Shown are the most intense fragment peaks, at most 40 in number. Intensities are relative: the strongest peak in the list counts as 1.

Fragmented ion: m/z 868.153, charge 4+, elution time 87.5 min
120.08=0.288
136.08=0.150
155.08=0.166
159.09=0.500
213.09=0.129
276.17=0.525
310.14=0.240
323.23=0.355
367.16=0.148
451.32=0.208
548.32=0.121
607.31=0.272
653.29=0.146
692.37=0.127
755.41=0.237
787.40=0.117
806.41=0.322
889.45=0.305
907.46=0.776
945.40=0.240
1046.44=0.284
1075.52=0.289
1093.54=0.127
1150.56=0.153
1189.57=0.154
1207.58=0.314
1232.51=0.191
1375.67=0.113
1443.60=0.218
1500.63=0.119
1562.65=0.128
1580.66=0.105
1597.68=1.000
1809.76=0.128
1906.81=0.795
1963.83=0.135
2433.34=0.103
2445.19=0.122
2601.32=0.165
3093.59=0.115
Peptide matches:
  (+304.21)-GWSGNTWGGVSIGPPDPGPNGETYEDFDTR: very high, 99%
Formula: C147[13C]7H218N38[15N]2O52; Intensity explained: 82%; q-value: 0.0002; Protein's organism: Rattus norvegicus; Observed mass: 3468.583 Da; Order not fixed by the main ion series: G1-W2, S3-G4, V10-I12, P15-D16, P19-N20, G21-E22, Y24-E25, D26-D28, T29-R30
Peaks accounted for: 276.17 = y2 +TR | 653.29 = y5 +DFD | 945.40 = y7 +YE | 1046.44 = y8 +T | 1232.51 = y10 +GE | 1443.60 = y12 +PN | 1500.63 = y13 +G | 1597.68 = y14 +P | 1809.76 = y16 +PD | 1906.81 = y17 +P | 1963.83 = y18 +G | 548.32 = b2 +(+304.21)-GW | 692.37 = b4 +SG | 806.41 = b5 +N | 907.46 = b6 +T | 1093.54 = b7 +W | 1150.56 = b8 +G | 1207.58 = b9 +G | 1580.66 = y14-NH3 | 889.45 = b6-H2O | 1075.52 = b7-H2O | 1189.57 = b9-H2O | 1375.67 = b11-H2O | 155.08 = int GP | 213.09 = int PD | 310.14 = int PPD | 367.16 = int GPPD | 120.08 = imm(F) | 136.08 = imm(Y) | 159.09 = imm(W)

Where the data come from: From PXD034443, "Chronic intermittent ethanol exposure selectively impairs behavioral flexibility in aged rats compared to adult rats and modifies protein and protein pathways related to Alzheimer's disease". The specimen is from Rattus norvegicus. Recorded for this sample: material: hippocampus; time: young adult (8 weeks old at start); tmt mix: ethanol gavage and water gavage rats; fraction: 22. Proteins were proteolysed with trypsin. The measurements were made on Q Exactive HF.